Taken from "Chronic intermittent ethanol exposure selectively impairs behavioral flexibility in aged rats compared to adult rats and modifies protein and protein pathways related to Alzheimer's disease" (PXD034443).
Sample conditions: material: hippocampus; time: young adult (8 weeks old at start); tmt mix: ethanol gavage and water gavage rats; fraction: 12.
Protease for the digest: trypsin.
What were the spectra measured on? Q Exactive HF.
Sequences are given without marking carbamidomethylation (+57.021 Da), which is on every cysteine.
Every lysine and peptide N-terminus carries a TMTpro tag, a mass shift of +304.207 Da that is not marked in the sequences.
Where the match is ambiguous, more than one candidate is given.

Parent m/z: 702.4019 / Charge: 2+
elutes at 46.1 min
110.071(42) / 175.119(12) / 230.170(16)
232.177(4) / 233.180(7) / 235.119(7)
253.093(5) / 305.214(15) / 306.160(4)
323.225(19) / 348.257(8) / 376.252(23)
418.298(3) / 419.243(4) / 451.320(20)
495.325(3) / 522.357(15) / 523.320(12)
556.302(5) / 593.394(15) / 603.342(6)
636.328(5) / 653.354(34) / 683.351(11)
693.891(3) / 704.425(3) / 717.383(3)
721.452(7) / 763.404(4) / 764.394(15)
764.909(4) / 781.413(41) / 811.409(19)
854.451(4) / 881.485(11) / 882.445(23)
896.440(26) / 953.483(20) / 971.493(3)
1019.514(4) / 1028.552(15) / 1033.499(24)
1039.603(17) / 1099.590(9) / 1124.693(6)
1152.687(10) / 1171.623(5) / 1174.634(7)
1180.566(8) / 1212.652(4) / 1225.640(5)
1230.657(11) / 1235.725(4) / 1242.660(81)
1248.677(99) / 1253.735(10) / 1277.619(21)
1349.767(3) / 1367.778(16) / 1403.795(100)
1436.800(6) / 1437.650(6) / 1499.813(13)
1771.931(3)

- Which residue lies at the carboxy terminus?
  Lysine, i.e. K.

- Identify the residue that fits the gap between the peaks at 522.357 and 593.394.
  The separation is 71.037, consistent with alanine (A) at residue mass 71.037.

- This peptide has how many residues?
  7 residues.

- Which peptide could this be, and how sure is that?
  AFCQAAK
How sure: 99%

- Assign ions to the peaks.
  305.214 -> cleaved tag, 348.257 -> a1, 376.252 -> b1, 451.320 -> y1, 495.325 -> a2, 522.357 -> y2, 523.320 -> b2, 593.394 -> y3, 683.351 -> b3, 693.891 -> precursor-NH3++, 704.425 -> y4-NH3, 721.452 -> y4, 811.409 -> b4, 854.451 -> a5, 881.485 -> y5, 882.445 -> b5, 953.483 -> b6, 1028.552 -> y6, 1403.795 -> precursor

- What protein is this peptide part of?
  Beta-soluble NSF attachment protein (Napb, P85969), residues 64 to 70.

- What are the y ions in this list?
  y1, y2, y3, y4, y5 and y6.

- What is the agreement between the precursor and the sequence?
  From the calculated m/z, 702.4017, an error of +0.3 ppm follows.

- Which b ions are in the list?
  b1, b2, b3, b4, b5 and b6.